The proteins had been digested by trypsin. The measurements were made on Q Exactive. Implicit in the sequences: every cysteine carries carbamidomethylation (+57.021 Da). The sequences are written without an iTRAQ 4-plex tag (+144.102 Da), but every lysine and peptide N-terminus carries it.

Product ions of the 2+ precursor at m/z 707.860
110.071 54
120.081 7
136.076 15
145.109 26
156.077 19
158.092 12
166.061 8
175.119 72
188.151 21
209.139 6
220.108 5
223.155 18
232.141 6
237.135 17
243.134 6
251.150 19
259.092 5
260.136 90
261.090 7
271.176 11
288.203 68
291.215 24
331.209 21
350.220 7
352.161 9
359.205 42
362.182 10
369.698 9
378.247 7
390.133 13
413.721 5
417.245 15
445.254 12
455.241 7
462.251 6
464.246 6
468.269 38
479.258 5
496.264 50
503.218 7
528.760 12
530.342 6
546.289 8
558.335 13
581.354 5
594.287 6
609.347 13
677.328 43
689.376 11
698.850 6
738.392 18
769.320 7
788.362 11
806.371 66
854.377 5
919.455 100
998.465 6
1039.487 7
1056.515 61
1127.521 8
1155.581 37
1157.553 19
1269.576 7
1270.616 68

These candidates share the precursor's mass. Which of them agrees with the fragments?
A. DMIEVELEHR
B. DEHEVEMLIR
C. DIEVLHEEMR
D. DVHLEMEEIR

D, which is DVHLEMEEIR. How many b and y ions match? 3 for A, 5 for B, 3 for C and 18 for D.

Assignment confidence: firm, 99%
Peak identities:
110.071,immonium H
145.109,cleaved tag
158.092,y1-NH3+
175.119,y1+
209.139,internal VH-CO
223.155,internal HL-CO
232.141,a1+
237.135,internal VH
243.134,internal LE
251.150,internal HL
259.092,internal EE
260.136,b1+
261.090,internal EM
271.176,y2-NH3+
288.203,y2+
331.209,a2+
350.220,internal VHL
359.205,b2+
369.698,b5++
390.133,internal EME
417.245,y3+
468.269,a3+
479.258,internal VHLE
496.264,b3+
503.218,internal LEME
528.760,y8++
546.289,y4+
581.354,a4+
609.347,b4+
677.328,y5+
698.850,p-H2O++
738.392,b5+
788.362,y6-H2O+
806.371,y6+
919.455,y7+
998.465,b7+
1039.487,y8-NH3+
1056.515,y8+
1127.521,b8+
1155.581,y9+